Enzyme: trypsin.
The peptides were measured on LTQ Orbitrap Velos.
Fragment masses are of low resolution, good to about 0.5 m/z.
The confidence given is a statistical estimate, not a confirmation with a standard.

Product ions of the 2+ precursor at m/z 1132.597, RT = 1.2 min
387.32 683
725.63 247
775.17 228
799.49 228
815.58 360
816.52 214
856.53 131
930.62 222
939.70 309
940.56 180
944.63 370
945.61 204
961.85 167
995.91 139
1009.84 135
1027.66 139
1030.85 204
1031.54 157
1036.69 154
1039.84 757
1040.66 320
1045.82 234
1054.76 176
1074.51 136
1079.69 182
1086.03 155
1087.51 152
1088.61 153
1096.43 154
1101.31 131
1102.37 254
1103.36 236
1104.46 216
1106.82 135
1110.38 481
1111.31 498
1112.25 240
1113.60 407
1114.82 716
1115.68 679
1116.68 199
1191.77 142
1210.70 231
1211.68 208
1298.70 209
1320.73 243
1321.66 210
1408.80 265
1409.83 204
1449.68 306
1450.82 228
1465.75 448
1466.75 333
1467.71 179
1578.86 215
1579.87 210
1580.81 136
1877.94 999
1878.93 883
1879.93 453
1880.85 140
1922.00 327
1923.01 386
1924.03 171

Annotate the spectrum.
y3 +LVR (387.32), y7 (815.58), y8 +E (944.63), y10 +HE (1210.70), y12 +PT (1408.80), y13 +G (1465.75), y14 +L (1578.86), y17 +PFV (1922.00), y17^2 (961.85), y18^2 +R (1039.84), b7 (799.49), b8 +G (856.53), b11 +PTH (1191.77), b12 +E (1320.73), b13 +E (1449.68), b13^2 (725.63), b14^2 +V (775.17), b17 +ITD (1877.94), b17^2 (939.70), b19^2 +LV (1045.82), b10-18 or b19-18^2 (1036.69), y7 iso1 (816.52), y8 iso1 (945.61), y10 iso1 (1211.68), b12 iso1 (1321.66), y12 iso1 (1409.83), b13 iso1 (1450.82), y13 iso1 (1466.75), y14 iso1 (1579.87), b17 iso1 (1878.93), y17 iso1 (1923.01)

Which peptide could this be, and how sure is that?
GERPFVLGPTHEEVITDLVR [99%]